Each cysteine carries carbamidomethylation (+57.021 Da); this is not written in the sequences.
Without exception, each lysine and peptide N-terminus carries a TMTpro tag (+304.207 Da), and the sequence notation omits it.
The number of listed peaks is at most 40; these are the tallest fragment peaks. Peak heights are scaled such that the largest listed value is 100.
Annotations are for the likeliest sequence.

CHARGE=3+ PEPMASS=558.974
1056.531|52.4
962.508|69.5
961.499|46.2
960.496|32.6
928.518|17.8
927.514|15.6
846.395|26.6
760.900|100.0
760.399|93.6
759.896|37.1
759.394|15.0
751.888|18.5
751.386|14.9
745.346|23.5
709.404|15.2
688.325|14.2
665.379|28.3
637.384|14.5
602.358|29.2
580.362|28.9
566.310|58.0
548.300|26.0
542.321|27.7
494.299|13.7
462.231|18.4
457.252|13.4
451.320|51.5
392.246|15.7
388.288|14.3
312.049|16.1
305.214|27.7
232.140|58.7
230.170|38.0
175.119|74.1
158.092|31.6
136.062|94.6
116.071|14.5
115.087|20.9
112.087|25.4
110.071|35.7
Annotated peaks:
175.119	y(1) +R
232.140	y(2) +G
462.231	y(4) +TE
688.325	y(6) +PE
745.346	y(7) +G
846.395	y(8) +T
1056.531	y(10) +PL
392.246	b(1) +S
494.299	b(7)++
158.092	y(1)-NH3
602.358	b(3)-NH3
112.087	imm R-NH3
305.214	intact tag
Peptide call: SARPLTGPETEGR (confident, 99%)
Modified residues: only the fixed ones; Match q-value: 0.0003; Source protein: Rho guanine nucleotide exchange factor 17 (ARHGEF17, Q96PE2); Protein positions: 184-196; Protein's organism: Homo sapiens; Precursor neutral mass: 1673.900 Da; Order taken from the database: A2-R3, P4-L5, P8-E9, T10-E11

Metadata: Organism: Homo sapiens. The study asks how a gain-of-function mutation in the ubiquitin ligase adaptor KLHL24 causes heart failure. It compares patient-derived induced pluripotent stem cell cardiomyocytes carrying the mutation with gene-repaired isogenic controls by TMT proteomics, and patient left ventricle tissue with control tissue by label-free proteomics. Cardiomyocytes were lysed in SDS, reduced, alkylated, digested with trypsin, labelled with TMTpro, pooled and split into 20 high-pH fractions. FFPE heart tissue was digested label-free. Both were run on nanoLC C18 with Orbitrap Exploris 480 DDA. Protease for the digest: trypsin. How were the spectra acquired? On Orbitrap Exploris 480, using HCD.